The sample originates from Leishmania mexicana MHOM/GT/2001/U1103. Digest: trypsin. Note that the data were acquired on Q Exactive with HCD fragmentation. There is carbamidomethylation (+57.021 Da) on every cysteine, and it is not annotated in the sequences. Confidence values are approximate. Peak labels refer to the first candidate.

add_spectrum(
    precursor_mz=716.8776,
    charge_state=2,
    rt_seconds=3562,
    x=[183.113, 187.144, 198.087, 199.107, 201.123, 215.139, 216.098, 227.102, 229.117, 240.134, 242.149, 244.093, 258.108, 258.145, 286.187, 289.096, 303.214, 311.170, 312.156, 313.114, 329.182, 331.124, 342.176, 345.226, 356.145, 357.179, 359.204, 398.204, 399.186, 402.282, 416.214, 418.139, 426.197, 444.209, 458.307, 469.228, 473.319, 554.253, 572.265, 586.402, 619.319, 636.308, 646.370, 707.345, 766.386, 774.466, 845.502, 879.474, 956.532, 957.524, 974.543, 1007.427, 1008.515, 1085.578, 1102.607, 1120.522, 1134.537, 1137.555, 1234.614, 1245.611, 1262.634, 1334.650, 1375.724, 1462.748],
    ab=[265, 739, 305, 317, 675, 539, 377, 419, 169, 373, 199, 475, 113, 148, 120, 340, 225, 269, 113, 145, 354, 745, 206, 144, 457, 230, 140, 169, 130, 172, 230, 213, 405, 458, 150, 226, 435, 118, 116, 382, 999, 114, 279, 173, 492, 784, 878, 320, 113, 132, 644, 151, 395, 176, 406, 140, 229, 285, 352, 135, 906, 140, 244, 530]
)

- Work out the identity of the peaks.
  y3-NH3 = 342.176; y3 = 359.204; y5 = 619.319; y6 = 766.386; y7 = 879.474; y8 = 1008.515; y9-NH3 = 1120.522; y9 = 1137.555; y10 = 1234.614

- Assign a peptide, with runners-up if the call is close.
  VVPEELFPYPSR [secure, 99%]

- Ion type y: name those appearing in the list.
  y3, y5, y6, y7, y8, y9 and y10.